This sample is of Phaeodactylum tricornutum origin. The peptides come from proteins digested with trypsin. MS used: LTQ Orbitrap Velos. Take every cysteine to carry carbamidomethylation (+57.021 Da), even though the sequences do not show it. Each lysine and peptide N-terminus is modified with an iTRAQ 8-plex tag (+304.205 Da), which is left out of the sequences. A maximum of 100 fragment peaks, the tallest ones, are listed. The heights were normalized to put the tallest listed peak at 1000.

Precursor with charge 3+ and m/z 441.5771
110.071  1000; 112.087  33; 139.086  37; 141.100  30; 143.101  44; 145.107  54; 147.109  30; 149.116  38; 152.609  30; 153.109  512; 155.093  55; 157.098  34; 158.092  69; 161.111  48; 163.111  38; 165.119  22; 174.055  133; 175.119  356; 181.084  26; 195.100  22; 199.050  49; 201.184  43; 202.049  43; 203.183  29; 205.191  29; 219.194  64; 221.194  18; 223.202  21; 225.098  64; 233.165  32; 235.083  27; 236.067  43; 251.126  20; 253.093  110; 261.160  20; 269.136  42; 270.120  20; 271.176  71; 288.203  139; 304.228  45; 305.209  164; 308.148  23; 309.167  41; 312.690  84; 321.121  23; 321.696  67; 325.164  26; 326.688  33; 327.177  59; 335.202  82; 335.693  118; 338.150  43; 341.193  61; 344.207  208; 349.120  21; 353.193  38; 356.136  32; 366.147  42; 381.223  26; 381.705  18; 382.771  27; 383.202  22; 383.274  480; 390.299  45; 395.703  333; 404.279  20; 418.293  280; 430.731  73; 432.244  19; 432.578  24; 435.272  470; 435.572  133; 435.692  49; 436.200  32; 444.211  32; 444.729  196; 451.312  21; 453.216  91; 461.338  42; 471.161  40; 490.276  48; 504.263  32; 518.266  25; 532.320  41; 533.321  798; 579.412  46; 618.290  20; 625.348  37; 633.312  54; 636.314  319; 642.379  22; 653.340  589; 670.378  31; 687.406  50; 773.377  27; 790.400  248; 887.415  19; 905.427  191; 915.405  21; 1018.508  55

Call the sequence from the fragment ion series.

Neutral mass 1321.709 Da (precursor m/z 441.5771, 3+).

The y series is read from the C-terminus and starts from water plus a proton (19.018):
y1 175.119: +156.101 = R
y2 288.203: +113.084 = L/I
y3 435.272: +147.069 = F
y 653.340: +218.068 = a gap that fits A + M(+15.99), or M + S (order open)
y 790.400: +137.060 = H
y 905.427: +115.027 = D
Subtracting the last y ion from MH+: 417.29 = L/I with the terminal +304.21

From the N-terminus, the b series, with one proton (1.007) as its origin:
b1 418.293: +417.286 = L/I with the terminal +304.21
b2 533.321: +115.028 = D
b3 670.378: +137.057 = H

Combined: LDH[gap 218.068]FLR. These steps give only the mass of each gap. Mass does not tell L from I, so L stands for either.

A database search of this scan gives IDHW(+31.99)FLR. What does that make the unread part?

W(+31.99) weighs 218.069, for the gap of 218.068.
Total: 1321.709 Da calculated, 1321.709 Da from the precursor.

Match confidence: fairly high
Peaks accounted for:
110.07 → immonium H
112.09 → immonium R-NH3
158.09 → y1-NH3
175.12 → y1
225.10 → DH-CO internal
233.17 → FL-CO internal
253.09 → DH internal
261.16 → FL internal
271.18 → y2-NH3
288.20 → y2
326.69 → b3-H2O^2+
327.18 → y4^2+
335.69 → b3^2+
338.15 → W(+31.99)F-CO internal
356.14 → HW(+31.99) internal
366.15 → W(+31.99)F internal
390.30 → a1
395.70 → y5^2+
418.29 → b1
435.27 → y3
435.57 → precursor-H2O^3+
444.21 → y6-H2O^2+
444.73 → b4^2+
453.22 → y6^2+
471.16 → DHW(+31.99) internal
518.27 → b5^2+
533.32 → b2
636.31 → y4-NH3
653.34 → y4
670.38 → b3
773.38 → y5-NH3
790.40 → y5
887.42 → y6-H2O
905.43 → y6